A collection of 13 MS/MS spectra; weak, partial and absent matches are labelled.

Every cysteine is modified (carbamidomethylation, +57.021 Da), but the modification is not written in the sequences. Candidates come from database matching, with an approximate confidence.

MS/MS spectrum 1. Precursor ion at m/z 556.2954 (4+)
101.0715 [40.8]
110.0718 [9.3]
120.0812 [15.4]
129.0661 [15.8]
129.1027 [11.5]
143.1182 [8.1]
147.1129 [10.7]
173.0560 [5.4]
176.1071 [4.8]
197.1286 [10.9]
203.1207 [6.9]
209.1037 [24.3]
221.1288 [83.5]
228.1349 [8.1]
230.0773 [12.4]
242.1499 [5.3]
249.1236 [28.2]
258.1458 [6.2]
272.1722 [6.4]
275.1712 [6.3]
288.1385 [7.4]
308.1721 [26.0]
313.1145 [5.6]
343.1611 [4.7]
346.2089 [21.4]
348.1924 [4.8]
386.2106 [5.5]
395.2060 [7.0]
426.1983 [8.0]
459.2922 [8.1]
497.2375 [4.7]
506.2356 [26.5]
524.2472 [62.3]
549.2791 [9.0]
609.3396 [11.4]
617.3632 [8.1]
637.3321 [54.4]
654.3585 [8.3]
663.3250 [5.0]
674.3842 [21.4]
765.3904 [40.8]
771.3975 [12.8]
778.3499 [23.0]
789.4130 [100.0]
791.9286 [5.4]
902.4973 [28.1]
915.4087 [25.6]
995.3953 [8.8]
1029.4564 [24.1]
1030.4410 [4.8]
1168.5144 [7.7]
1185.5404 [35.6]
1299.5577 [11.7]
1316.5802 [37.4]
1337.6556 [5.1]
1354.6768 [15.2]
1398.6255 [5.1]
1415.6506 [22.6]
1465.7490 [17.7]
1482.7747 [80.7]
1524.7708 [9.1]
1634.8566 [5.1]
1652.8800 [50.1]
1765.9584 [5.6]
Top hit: GAVDGGLAVPHRPNRFPGYNK
Confidence: 90%
Assigned peaks:
- 101.0715: a2
- 110.0718: immonium H
- 120.0812: immonium F
- 129.0661: b2
- 129.1027: y1-H2O
- 147.1129: y1
- 228.1349: b3
- 230.0773: int DGG
- 242.1499: int GLA
- 343.1611: b4
- 1465.7490: y12-NH3
- 1482.7747: y12
- 1652.8800: y14
- 1765.9584: y15

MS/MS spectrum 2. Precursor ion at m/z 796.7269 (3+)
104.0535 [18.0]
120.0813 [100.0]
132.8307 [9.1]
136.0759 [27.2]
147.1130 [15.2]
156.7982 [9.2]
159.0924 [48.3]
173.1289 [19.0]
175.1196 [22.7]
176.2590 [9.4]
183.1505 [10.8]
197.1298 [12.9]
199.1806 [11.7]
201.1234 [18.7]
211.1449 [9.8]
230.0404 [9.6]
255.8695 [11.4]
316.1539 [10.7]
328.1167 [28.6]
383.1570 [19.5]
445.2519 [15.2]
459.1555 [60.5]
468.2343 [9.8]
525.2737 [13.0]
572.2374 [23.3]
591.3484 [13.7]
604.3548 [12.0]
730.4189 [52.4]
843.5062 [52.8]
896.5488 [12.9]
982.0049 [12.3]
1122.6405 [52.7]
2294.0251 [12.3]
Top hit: [-17.0265]-QSEMILANPNDYWLTAINVGR
Confidence: 90%
Assigned peaks:
- 104.0535: immonium M
- 136.0759: immonium Y
- 159.0924: immonium W
- 175.1196: y1
- 328.1167: b3
- 445.2519: y4
- 459.1555: b4
- 572.2374: b5
- 730.4189: y7
- 843.5062: y8

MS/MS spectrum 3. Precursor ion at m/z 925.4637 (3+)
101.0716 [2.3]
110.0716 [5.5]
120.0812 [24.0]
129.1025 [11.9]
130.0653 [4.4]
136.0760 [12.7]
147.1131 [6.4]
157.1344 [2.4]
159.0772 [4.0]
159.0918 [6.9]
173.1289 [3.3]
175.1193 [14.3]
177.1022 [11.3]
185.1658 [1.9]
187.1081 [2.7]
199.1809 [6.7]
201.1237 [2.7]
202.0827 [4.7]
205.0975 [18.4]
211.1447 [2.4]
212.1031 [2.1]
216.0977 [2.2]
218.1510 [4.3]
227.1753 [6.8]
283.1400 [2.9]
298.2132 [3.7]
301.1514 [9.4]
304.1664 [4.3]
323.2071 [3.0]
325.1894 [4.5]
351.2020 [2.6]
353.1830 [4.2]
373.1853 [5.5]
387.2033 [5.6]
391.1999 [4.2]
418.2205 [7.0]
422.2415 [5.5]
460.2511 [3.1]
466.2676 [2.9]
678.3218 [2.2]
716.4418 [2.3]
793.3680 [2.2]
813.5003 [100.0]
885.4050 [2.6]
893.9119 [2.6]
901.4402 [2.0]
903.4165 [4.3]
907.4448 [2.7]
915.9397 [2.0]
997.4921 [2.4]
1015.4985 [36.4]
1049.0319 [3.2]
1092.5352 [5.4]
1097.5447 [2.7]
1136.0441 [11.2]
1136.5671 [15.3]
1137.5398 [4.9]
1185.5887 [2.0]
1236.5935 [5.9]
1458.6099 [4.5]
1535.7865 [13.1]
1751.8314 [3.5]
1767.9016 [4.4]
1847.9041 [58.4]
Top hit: GFVSLSSEEATLCSENHIPPALFLR
Confidence: 90%
Assigned peaks:
- 110.0716: immonium H
- 120.0812: immonium F
- 173.1289: int SL-CO
- 175.1193: y1
- 177.1022: a2
- 187.1081: int VS
- 201.1237: int SL
- 205.0975: b2
- 211.1447: int IP
- 304.1664: b3
- 373.1853: b4-H2O
- 391.1999: b4
- 716.4418: y6
- 813.5003: y7
- 1049.0319: y18++
- 1092.5352: y19++
- 1136.0441: y20++
- 1535.7865: y13-H2O
- 1767.9016: y15

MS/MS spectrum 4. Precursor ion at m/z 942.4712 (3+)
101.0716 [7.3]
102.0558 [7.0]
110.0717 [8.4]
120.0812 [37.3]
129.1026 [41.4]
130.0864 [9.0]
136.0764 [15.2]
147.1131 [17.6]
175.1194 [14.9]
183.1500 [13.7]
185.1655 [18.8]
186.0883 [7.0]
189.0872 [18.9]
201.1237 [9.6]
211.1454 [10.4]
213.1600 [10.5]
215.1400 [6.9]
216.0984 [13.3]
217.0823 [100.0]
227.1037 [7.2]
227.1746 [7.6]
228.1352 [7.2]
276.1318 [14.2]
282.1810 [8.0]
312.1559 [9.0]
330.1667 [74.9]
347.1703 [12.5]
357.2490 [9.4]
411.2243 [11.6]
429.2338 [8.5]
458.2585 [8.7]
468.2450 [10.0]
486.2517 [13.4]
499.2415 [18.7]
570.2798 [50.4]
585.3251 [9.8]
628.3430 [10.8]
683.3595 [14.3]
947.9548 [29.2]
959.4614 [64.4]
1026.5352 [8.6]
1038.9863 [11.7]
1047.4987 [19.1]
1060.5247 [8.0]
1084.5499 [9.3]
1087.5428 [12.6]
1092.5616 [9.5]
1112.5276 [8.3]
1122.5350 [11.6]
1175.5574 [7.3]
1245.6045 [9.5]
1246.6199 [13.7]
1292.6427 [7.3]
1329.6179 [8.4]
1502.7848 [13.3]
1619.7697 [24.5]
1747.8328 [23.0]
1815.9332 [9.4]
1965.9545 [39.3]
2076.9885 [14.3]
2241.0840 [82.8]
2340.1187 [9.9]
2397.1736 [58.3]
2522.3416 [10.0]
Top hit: SELVGVFQAFGATCLGTKPGNTWQEK
Confidence: 99%
Assigned peaks:
- 101.0716: immonium Q
- 102.0558: immonium E
- 120.0812: immonium F
- 129.1026: y1-H2O
- 130.0864: y1-NH3
- 147.1131: y1
- 185.1655: int LV-CO
- 189.0872: a2
- 213.1600: int LV
- 216.0984: int NT
- 217.0823: b2
- 276.1318: int FQ
- 312.1559: b3-H2O
- 330.1667: b3
- 347.1703: int FQA
- 411.2243: b4-H2O
- 429.2338: b4
- 458.2585: a5
- 468.2450: b5-H2O
- 486.2517: b5
- 585.3251: b6
- 947.9548: y17++
- 959.4614: y8
- 1038.9863: y19-NH3++
- 1047.4987: y19++
- 1087.5428: y9
- 1112.5276: y20-NH3++
- 1245.6045: y11
- 1619.7697: y14
- 1747.8328: y16
- 1965.9545: y18
- 2076.9885: y19-NH3
- 2241.0840: y20
- 2340.1187: y21
- 2397.1736: y22

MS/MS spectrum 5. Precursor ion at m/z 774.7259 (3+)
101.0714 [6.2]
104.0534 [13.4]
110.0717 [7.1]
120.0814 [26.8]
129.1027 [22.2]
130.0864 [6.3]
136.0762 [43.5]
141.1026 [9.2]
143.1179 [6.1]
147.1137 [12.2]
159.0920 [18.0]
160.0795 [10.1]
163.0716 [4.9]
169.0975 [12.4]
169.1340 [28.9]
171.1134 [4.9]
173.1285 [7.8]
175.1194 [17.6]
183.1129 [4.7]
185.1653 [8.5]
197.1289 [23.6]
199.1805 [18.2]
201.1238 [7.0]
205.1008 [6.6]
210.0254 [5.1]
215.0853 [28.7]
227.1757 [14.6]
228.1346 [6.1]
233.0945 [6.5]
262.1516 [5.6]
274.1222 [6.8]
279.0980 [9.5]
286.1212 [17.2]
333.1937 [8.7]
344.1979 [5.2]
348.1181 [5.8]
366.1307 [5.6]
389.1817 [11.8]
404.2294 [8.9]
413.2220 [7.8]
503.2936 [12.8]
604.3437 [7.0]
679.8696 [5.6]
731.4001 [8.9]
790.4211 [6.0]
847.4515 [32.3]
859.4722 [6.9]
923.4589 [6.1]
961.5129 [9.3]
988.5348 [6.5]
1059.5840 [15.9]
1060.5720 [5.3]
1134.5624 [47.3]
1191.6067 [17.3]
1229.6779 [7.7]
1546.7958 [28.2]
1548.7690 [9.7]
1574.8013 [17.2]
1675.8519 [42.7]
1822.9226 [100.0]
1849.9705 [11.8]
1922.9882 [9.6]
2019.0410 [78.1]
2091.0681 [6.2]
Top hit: MTAPVFTTDEGIAEKLDQLSR
Confidence: 99%
Assigned peaks:
- 101.0714: immonium Q
- 104.0534: immonium M
- 120.0814: immonium F
- 141.1026: int AP-CO
- 143.1179: int GI-CO
- 169.0975: int AP
- 169.1340: int PV-CO
- 171.1134: int GI
- 173.1285: int LS-CO
- 175.1194: y1
- 183.1129: int LS-H2O
- 197.1289: int PV
- 201.1238: int LS
- 205.1008: a2
- 215.0853: b2-H2O
- 233.0945: b2
- 262.1516: y2
- 286.1212: b3-H2O
- 344.1979: int PVF
- 503.2936: y4
- 679.8696: y12++
- 731.4001: y6
- 988.5348: y8
- 1059.5840: y9
- 1229.6779: y11
- 1574.8013: y14
- 1675.8519: y15
- 1822.9226: y16
- 2019.0410: y18

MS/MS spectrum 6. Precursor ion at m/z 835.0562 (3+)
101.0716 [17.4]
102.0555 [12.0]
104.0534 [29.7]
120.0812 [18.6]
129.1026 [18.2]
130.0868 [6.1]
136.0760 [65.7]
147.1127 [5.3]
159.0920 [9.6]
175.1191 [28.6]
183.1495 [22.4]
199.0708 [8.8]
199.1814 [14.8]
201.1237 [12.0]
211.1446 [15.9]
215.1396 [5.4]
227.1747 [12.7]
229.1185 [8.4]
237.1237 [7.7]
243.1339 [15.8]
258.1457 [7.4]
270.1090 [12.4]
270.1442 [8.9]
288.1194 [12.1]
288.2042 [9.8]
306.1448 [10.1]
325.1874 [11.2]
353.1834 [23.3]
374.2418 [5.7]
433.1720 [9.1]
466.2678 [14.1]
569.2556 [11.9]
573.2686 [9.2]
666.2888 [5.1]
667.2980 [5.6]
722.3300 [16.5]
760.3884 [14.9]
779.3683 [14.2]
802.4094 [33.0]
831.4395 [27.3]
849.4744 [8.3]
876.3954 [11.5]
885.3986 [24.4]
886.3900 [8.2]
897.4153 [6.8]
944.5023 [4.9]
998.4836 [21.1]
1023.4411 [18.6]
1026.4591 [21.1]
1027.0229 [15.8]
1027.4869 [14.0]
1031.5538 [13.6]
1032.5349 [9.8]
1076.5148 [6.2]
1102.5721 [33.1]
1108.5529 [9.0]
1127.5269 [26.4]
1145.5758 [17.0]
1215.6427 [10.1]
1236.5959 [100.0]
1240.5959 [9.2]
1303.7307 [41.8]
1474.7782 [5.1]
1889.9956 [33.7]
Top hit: TYQCLLEDLMPLENDMYVQK
Confidence: 90%
Assigned peaks:
- 101.0716: immonium Q
- 102.0555: immonium E
- 104.0534: immonium M
- 129.1026: y1-H2O
- 130.0868: y1-NH3
- 136.0760: immonium Y
- 147.1127: y1
- 237.1237: a2
- 258.1457: y2-NH3
- 374.2418: y3
- 569.2556: int PLEND
- 666.2888: b5
- 779.3683: b6
- 897.4153: y7
- 1023.4411: b8
- 1026.4591: y8
- 1236.5959: y10

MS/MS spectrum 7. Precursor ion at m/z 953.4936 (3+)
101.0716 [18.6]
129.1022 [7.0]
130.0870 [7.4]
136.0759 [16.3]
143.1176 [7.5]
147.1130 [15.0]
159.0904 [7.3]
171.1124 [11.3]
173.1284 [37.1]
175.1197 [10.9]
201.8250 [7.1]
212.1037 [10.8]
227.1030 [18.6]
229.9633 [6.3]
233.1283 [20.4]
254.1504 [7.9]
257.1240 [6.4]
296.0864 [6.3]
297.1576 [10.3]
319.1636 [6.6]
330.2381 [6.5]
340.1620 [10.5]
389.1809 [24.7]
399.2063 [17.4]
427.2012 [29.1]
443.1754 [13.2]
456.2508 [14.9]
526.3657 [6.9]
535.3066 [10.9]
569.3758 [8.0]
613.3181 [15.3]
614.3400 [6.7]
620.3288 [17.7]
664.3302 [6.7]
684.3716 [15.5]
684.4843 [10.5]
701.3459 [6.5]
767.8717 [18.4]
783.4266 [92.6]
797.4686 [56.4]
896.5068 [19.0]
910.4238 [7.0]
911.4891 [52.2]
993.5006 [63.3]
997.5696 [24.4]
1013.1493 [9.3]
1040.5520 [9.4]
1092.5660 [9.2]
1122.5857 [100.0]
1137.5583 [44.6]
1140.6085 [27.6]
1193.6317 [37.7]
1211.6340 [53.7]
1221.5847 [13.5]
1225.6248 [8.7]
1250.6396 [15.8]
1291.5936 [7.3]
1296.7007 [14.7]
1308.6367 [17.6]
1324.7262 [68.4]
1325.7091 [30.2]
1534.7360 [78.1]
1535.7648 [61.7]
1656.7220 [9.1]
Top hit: DRLVEAVQQTALPESEVTEEVSTTVK
Confidence: 90%
Assigned peaks:
- 101.0716: immonium Q
- 129.1022: y1-H2O
- 130.0870: y1-NH3
- 143.1176: int AV-CO
- 147.1130: y1
- 171.1124: int AV
- 227.1030: int PE
- 257.1240: int QQ
- 443.1754: int PESE
- 456.2508: b8++
- 535.3066: y5
- 684.3716: b6
- 767.8717: y14++
- 783.4266: b7
- 911.4891: b8
- 993.5006: y9
- 1092.5660: y10
- 1122.5857: b10-H2O
- 1140.6085: b10
- 1193.6317: b11-H2O
- 1211.6340: b11
- 1308.6367: y12
- 1324.7262: b12
- 1534.7360: y14

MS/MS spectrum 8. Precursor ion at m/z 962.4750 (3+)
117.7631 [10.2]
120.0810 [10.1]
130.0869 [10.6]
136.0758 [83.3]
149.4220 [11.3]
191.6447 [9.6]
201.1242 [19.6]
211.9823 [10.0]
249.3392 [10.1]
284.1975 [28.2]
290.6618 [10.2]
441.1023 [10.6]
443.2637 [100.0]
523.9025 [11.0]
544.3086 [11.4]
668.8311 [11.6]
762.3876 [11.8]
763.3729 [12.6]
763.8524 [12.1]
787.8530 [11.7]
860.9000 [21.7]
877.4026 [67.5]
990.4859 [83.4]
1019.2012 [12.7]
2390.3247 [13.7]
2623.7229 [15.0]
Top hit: LGLLSSTADTTGLSYTGQELDAM[+15.9949]TPAQK
Confidence: 60%
Could also be: another sequence or form (confidence 40%)
Assigned peaks:
- 130.0869: y1-NH3
- 136.0758: immonium Y
- 201.1242: int LS
- 284.1975: b3
- 443.2637: y4
- 544.3086: y5
- 762.3876: y7
- 877.4026: y8
- 990.4859: y9

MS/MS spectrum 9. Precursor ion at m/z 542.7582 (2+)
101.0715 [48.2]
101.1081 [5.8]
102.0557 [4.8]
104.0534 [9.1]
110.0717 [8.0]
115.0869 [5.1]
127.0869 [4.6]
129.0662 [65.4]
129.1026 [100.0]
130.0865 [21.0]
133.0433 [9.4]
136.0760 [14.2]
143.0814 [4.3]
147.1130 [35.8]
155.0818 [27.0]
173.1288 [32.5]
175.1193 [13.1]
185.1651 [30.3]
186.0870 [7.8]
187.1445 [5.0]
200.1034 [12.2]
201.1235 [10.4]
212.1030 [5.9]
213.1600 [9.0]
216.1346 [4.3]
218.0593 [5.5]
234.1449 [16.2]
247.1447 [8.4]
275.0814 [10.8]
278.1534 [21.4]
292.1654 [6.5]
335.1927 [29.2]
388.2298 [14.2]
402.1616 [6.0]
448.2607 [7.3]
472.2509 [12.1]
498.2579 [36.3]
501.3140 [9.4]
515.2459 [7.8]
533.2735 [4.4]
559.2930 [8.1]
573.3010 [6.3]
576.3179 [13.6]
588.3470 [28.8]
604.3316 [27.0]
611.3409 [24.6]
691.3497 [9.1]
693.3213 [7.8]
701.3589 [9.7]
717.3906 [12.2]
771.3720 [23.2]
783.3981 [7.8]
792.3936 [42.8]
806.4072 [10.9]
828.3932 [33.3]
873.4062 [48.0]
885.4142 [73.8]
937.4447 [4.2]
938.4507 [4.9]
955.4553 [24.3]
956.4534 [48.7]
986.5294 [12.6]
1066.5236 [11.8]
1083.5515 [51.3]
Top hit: GAAGGCIYTSK
Confidence: 99%
Assigned peaks:
- 101.0715: a2
- 101.1081: immonium K
- 129.0662: b2
- 129.1026: y1-H2O
- 130.0865: y1-NH3
- 133.0433: immonium C(cam)
- 136.0760: immonium Y
- 147.1130: y1
- 186.0870: int AGG
- 200.1034: b3
- 216.1346: y2-H2O
- 234.1449: y2
- 275.0814: int GGC
- 335.1927: y3
- 498.2579: y4
- 611.3409: y5
- 771.3720: y6
- 828.3932: y7
- 885.4142: y8
- 956.4534: y9

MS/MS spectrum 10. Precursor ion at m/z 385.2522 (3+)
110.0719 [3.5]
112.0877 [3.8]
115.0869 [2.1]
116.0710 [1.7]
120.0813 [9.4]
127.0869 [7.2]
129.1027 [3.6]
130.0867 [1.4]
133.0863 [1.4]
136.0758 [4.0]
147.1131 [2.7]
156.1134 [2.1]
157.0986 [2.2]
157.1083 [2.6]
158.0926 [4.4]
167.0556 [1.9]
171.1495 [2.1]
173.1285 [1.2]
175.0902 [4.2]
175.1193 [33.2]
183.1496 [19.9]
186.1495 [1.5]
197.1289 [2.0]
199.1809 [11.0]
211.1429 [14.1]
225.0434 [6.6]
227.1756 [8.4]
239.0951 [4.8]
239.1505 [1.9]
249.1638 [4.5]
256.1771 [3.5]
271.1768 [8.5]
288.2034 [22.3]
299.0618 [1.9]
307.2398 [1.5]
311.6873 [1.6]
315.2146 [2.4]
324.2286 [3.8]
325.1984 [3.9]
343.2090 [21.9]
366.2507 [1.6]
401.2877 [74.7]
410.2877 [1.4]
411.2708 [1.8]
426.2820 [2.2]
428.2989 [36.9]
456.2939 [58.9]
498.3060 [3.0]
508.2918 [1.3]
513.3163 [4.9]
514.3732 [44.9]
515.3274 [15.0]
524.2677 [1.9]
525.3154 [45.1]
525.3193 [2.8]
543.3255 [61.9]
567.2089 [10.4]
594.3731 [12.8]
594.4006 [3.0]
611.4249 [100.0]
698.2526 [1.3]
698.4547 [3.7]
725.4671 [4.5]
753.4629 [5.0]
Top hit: RVSLSPLILR
Confidence: 99%
Assigned peaks:
- 112.0877: immonium R-NH3
- 157.1083: y1-H2O
- 158.0926: y1-NH3
- 175.1193: y1
- 183.1496: int PL-CO
- 199.1809: int LI-CO
- 211.1429: int PL
- 227.1756: int LI
- 239.1505: b2-NH3
- 256.1771: b2
- 271.1768: y2-NH3
- 288.2034: y2
- 311.6873: b6-H2O++
- 315.2146: a3
- 324.2286: int PLI
- 325.1984: b3-H2O
- 343.2090: b3
- 401.2877: y3
- 428.2989: a4
- 456.2939: b4
- 514.3732: y4
- 515.3274: a5
- 525.3154: b5-H2O
- 543.3255: b5
- 594.4006: y5-NH3
- 611.4249: y5
- 698.4547: y6
- 725.4671: a7
- 753.4629: b7

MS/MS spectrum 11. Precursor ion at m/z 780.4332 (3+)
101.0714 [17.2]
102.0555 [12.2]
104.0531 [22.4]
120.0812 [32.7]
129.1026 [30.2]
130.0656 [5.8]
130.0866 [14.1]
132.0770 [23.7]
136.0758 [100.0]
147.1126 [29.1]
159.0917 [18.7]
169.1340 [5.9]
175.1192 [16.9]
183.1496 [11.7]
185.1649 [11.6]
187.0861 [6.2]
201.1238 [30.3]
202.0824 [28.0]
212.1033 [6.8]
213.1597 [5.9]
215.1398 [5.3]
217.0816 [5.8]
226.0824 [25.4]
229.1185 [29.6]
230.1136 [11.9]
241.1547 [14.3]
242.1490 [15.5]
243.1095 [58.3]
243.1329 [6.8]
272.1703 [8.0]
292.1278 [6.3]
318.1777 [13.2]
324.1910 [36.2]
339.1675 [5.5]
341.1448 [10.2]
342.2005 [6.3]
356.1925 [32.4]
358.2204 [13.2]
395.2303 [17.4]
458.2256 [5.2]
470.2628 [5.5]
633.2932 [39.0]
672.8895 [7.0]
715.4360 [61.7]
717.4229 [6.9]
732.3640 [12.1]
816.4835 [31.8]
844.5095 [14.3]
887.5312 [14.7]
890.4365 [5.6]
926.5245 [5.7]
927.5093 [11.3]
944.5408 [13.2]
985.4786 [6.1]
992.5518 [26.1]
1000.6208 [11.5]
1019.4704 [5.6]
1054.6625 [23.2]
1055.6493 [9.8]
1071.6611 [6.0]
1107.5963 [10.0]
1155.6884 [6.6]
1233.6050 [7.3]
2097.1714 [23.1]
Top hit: NQLLQTDDQKTPIAALDTLIK
Confidence: 90%
Assigned peaks:
- 101.0714: immonium Q
- 129.1026: y1-H2O
- 130.0866: y1-NH3
- 147.1126: y1
- 226.0824: b2-NH3
- 243.1095: b2
- 339.1675: b3-NH3
- 356.1925: b3
- 458.2256: int LQTD
- 844.5095: y8
- 927.5093: y17-NH3++
- 992.5518: y18++
- 1054.6625: y10
- 1155.6884: y11
- 2097.1714: y19

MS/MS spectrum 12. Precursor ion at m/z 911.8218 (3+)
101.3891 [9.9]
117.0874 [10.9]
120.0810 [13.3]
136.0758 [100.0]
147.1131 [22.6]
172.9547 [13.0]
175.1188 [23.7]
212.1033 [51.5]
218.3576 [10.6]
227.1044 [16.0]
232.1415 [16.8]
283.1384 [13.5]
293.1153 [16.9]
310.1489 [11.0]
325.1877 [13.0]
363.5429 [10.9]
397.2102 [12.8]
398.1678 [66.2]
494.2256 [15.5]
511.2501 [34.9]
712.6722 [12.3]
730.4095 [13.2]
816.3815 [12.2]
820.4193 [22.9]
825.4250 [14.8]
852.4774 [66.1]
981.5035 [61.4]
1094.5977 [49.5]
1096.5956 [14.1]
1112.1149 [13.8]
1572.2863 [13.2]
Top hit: NPADLPWGKLGVEYVIESTGLFTVK
Confidence: 90%
Assigned peaks:
- 120.0810: immonium F
- 136.0758: immonium Y
- 147.1131: y1
- 212.1033: b2
- 283.1384: b3
- 293.1153: int EY
- 397.2102: int PADL
- 398.1678: b4
- 494.2256: b5-NH3
- 511.2501: b5
- 820.4193: b15++
- 852.4774: y8
- 1094.5977: y10
- 1112.1149: y20++

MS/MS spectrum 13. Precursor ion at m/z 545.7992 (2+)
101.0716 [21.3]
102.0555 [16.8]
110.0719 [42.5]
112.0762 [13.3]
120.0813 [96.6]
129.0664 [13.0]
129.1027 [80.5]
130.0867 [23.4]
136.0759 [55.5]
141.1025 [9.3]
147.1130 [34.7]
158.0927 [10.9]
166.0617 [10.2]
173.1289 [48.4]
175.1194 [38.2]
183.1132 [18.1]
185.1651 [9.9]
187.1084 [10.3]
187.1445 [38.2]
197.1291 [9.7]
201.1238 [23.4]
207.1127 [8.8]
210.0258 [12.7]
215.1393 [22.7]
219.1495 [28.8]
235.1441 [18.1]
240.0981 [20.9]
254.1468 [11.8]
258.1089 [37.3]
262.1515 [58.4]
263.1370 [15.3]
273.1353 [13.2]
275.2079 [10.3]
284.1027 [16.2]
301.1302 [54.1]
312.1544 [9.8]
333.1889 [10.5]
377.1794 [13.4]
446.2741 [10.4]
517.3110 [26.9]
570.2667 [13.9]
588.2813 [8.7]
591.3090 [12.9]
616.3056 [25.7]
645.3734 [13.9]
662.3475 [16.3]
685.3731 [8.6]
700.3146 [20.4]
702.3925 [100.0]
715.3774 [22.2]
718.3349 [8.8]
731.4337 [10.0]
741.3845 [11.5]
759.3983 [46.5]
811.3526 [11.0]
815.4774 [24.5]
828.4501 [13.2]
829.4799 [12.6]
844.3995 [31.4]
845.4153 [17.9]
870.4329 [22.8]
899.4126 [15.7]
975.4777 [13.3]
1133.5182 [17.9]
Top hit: SSTLGQALTGR
Confidence: 90%
Assigned peaks:
- 101.0716: immonium Q
- 158.0927: y1-NH3
- 175.1194: y1
- 258.1089: b3-H2O
- 333.1889: y3
- 446.2741: y4
- 517.3110: y5
- 645.3734: y6
- 702.3925: y7
- 741.3845: b8-NH3
- 815.4774: y8

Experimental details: Sampled organism(s): Trypanosoma brucei. Cleaved with trypsin. The measurements were made on Q Exactive. Where isotope peaks gave a fragment's charge, it was converted to its singly charged m/z.